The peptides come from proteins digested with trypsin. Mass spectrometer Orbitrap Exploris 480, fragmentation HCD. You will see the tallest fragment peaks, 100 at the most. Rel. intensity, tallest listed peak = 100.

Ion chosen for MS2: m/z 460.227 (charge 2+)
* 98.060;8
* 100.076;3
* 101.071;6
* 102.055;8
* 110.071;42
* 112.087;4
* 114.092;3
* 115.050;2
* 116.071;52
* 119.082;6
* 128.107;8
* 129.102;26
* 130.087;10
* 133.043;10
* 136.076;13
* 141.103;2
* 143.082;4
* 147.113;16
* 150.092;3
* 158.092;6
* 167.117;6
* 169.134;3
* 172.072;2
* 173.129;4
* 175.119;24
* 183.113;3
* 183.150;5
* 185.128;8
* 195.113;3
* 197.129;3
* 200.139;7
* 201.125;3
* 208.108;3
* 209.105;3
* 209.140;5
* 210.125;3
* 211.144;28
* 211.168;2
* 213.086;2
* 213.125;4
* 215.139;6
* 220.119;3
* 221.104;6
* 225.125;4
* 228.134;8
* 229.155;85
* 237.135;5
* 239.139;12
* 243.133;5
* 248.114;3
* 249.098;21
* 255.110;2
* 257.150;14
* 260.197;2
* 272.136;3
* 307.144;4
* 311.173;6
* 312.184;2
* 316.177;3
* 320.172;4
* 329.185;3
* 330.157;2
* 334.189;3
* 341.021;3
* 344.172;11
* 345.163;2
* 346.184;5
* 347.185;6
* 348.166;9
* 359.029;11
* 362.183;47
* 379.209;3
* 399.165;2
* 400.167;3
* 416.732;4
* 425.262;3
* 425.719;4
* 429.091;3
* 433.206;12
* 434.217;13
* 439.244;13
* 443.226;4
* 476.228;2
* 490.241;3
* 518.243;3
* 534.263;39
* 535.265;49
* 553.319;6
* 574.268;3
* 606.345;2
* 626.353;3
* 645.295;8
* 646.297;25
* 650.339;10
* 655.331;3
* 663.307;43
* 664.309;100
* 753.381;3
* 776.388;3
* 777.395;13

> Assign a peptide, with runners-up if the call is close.
* [Acetyl]-TLETSGNR (0.85)
* none of these (0.15)

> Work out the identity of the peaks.
E immonium: 102.055
R-NH3 immonium: 112.087
a1: 116.071
y1-NH3: 158.092
y1: 175.119
y4-H2O^2: 208.108
a2: 229.155
b2-H2O: 239.139
b2: 257.150
y2-NH3: 272.136
y3: 346.184
y5: 534.263
b5: 574.268
y6-H2O: 645.295
y6: 663.307
y7: 776.388